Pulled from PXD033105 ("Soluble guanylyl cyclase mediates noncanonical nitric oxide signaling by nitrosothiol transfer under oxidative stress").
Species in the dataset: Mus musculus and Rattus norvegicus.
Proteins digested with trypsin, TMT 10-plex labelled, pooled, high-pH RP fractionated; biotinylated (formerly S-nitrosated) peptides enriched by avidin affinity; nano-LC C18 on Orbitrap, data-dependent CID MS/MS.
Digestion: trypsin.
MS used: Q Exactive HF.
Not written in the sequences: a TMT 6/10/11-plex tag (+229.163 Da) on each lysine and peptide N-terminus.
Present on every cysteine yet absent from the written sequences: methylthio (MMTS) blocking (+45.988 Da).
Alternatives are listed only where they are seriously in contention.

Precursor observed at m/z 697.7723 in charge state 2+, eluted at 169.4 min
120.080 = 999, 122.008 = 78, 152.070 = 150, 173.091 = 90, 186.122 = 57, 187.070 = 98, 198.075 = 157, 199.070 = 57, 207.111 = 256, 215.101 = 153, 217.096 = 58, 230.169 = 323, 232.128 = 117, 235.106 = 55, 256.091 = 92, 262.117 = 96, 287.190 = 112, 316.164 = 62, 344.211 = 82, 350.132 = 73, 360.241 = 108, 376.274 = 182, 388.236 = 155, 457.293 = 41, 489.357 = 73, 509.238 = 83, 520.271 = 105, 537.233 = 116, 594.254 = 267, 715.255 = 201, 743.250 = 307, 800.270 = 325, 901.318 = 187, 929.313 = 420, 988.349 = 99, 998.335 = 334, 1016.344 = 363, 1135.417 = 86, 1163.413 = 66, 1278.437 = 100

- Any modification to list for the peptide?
  No reportable modification.

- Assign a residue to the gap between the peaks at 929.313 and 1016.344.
  gap=87.031; residue=serine (S); residue mass=87.032

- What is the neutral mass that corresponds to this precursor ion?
  Mass (neutral) 1393.530 Da, computed as (m/z − 1.00728) × 2.

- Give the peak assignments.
  y(2) +NV (232.128); b(1) +G (287.190); b(2) +T (388.236); b(3) +C (537.233); b(4) +G (594.254); b(5) +C (743.250); b(6) +G (800.270); b(7) +E (929.313); b(8) +S (1016.344); b(9) +F (1163.413); y(2)-NH3 (215.101); b(8)-H2O (998.335); a(2) (360.241); a(3) (509.238); a(5) (715.255); a(7) (901.318); a(8) (988.349); a(9) (1135.417); internal-GE (187.070); internal-SF-CO (207.111); internal-SF-H2O (217.096); internal-SF (235.106); internal-FN (262.117); immonium F (120.080); intact tag (230.169)

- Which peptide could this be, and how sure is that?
  #1 GTCGCGESFNV (0.99)

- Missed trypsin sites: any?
  No missed cleavages.